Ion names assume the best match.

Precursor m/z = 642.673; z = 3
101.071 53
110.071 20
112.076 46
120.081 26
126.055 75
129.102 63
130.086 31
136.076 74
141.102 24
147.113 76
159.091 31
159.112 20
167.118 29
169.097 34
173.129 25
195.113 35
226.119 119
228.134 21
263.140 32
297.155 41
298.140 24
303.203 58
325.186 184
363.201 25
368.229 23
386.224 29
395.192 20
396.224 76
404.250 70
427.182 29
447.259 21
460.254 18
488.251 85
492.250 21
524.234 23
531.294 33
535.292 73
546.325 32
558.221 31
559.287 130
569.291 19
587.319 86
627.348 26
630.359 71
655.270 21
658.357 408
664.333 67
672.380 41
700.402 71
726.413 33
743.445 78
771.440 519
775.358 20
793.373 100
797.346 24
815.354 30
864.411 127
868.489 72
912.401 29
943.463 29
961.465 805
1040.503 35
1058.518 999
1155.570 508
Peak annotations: y(1) +K 147.11 | y(2) +K(+27.99) 303.20 | y(3) +T 404.25 | y(4) +M 535.29 | y(5) +E 664.33 | y(6) +E 793.37 | y(7) +A 864.41 | y(8) +P 961.47 | y(9) +P 1058.52 | y(10) +P 1155.57 | b(2) +AP 169.10 | b(3) +Q 297.16 | b(4) +V 396.22 | b(5) +Y 559.29 | b(6) +V 658.36 | b(7) +L 771.44 | b(8) +P 868.49 | y(1)-H2O 129.10 | y(1)-NH3 130.09 | y(6)-H2O 775.36 | y(8)-H2O 943.46 | y(9)-H2O 1040.50 | a(2) 141.10 | a(4) 368.23 | a(5) 531.29 | a(6) 630.36 | a(7) 743.45 | PP-CO internal 167.12 | PP internal 195.11 | PQ internal 226.12 | QV internal 228.13 | VY internal 263.14 | PAE internal 298.14 | PQV internal 325.19 | PPPA internal 363.20 | PPAE internal 395.19 | PAEE internal 427.18 | PQVY internal 488.25 | PPAEE internal 524.23 | PAEEM internal 558.22 | PQVYV internal 587.32 | PPAEEM internal 655.27 | PQVYVL internal 700.40 | Q immonium 101.07 | Y immonium 136.08
Call: APQVYVLPPPAEEMTK(+27.99)K, probability 0.90
Elemental formula: C88H140N20O26S; Backbone bonds with an ion: 15 of 16; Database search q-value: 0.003; Measured neutral mass: 1924.997 Da; Order taken from the database: A1-P2

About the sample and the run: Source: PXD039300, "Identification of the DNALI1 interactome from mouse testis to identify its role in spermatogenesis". The biological material was derived from Mus musculus. Sample conditions: material: testis; genotype: wild type; treatment: anti-DNALI1 immunoprecipitation; extract: anti-DNALI1 immunoprecipitate; method: Orbitrap Fusion HCD DDA. For digestion, trypsin was used. Peaks come from MaxQuant's processed lists, in which most multiply charged fragments are given as 1+.